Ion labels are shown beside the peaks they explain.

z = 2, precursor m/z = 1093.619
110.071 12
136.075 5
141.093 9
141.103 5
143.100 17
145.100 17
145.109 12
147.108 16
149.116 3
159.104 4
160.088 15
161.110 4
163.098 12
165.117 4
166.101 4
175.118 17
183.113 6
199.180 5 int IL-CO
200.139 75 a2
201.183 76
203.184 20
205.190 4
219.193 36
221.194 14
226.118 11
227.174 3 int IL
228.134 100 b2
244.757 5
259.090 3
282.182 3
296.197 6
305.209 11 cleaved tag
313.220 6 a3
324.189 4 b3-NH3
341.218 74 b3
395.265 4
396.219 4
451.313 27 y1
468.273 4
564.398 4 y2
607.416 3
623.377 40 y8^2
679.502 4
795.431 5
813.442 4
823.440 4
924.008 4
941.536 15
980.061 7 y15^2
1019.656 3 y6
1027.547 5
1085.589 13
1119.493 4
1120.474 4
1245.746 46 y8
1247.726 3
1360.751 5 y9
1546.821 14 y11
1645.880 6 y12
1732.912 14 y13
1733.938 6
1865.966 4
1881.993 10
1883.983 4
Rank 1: NILISVGEDPEREGLLK[iTRAQ8plex] (confident)
Chemical formula: C89[13C]7H164N25[15N]O31; Bond coverage: 10 of 16; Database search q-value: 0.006; Protein match: GTP cyclohydrolase 1 (folE, B0JNJ5); Neutral mass: 2185.223 Da; Residues whose order the peaks leave open: N1-I2, G7-E8, P10-E11, R12-L15

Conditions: Organism of origin: Microcystis aeruginosa. Experimental condition: strain: FACHB-905; material: cells; medium: BG-11 with varied phosphorus; time: 7 days; mixed conditions: phosphorus 5.4 mg/L (2 replicates), 0.054 mg/L (3 replicates), 0 mg/L (3 replicates); fraction: SCX fraction 10. The proteins underwent trypsin digestion. Fragmentation was carried out by HCD, with Q Exactive HF as the instrument.